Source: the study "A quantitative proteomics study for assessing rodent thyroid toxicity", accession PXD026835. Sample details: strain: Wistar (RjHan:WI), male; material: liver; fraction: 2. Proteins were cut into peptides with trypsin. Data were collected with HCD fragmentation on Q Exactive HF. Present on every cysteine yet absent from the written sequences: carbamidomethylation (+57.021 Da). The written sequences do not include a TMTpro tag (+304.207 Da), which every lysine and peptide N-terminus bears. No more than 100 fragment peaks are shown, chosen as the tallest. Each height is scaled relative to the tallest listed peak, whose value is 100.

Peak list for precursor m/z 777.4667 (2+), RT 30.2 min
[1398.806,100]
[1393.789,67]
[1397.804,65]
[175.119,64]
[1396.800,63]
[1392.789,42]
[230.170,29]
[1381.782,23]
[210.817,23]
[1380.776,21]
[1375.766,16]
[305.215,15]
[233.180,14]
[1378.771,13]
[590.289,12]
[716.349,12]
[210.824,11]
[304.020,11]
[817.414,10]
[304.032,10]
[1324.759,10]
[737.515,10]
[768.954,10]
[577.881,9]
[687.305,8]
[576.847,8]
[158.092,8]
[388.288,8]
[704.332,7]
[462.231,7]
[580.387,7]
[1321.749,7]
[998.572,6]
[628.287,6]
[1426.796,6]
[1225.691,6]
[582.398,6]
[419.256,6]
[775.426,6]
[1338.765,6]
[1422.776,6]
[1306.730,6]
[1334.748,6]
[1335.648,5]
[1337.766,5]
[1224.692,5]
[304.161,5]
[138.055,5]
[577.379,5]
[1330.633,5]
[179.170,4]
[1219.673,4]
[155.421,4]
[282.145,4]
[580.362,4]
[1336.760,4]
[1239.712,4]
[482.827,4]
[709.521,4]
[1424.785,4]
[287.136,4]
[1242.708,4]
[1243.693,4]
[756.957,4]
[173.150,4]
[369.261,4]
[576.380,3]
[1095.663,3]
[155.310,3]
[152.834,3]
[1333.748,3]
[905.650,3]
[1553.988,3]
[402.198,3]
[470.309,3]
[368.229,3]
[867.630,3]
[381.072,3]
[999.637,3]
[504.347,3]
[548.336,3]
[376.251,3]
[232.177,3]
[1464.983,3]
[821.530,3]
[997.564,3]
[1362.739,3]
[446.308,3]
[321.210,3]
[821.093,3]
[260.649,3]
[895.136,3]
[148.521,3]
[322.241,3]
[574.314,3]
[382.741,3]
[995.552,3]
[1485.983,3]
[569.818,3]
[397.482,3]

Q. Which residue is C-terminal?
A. That is arginine (R).

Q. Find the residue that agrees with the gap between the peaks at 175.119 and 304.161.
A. Gap 129.042: glutamate (E), residue mass 129.043.

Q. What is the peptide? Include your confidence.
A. KLNQGTER
Chance of being right: 0.99

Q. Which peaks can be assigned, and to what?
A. 175.119 = y1, 304.161 = y2, 462.231 = y4, 590.289 = y5, 704.332 = y6, 817.414 = y7, 737.515 = b1, 158.092 = y1-NH3, 287.136 = y2-NH3, 687.305 = y6-NH3, 709.521 = a1, 768.954 = p-NH3^2, 305.215 = tag ion